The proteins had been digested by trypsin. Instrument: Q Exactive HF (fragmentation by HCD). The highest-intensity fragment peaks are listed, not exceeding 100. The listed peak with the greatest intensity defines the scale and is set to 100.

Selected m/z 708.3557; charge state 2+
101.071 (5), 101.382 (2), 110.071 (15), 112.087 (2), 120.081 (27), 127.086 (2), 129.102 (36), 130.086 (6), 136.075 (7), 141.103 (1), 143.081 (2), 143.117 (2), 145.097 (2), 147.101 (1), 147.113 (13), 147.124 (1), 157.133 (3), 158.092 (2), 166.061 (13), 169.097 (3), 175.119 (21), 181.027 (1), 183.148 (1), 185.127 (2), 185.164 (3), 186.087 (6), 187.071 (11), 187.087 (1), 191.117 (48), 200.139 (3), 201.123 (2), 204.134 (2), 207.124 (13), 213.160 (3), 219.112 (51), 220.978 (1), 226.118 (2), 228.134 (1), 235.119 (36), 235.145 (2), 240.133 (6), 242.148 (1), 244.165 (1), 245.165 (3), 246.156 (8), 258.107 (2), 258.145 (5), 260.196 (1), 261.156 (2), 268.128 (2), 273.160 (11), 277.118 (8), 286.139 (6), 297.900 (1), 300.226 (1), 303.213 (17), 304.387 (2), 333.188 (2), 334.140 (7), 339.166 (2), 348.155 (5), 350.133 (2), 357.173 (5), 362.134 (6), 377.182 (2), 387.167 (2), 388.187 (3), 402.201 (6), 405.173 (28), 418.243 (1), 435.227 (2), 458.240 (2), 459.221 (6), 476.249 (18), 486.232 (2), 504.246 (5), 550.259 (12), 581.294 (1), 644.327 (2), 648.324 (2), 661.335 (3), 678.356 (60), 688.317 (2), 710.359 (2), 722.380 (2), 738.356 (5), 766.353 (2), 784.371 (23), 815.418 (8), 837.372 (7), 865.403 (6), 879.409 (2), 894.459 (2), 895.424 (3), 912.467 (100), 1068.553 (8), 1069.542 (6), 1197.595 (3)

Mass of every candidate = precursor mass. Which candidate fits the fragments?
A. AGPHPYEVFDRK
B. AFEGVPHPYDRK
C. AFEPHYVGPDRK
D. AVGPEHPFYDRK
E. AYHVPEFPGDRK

B, namely AFEGVPHPYDRK. Compare the matched b and y ions: 5 for A, 14 for B, 7 for C, 5 for D and 3 for E.

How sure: confident, 99%
Matched peaks:
- H immonium, 110.071
- R-NH3 immonium, 112.087
- F immonium, 120.081
- y1-H2O+, 129.102
- y1-NH3+, 130.086
- Y immonium, 136.075
- y1+, 147.113
- int EG, 187.071
- a2+, 191.117
- int PH-CO, 207.124
- b2+, 219.112
- int PH, 235.119
- int EGV-H2O, 268.128
- int FE, 277.118
- int EGV, 286.139
- y2+, 303.213
- int FEG, 334.140
- b3+, 348.155
- a4+, 377.182
- b4-H2O+, 387.167
- b4+, 405.173
- y3+, 418.243
- a5+, 476.249
- b5-H2O+, 486.232
- b5+, 504.246
- y4+, 581.294
- y5-NH3+, 661.335
- y5+, 678.356
- a7+, 710.359
- b7+, 738.356
- y6+, 815.418
- y7-H2O+, 894.459
- y7+, 912.467
- y9+, 1068.553
- y10+, 1197.595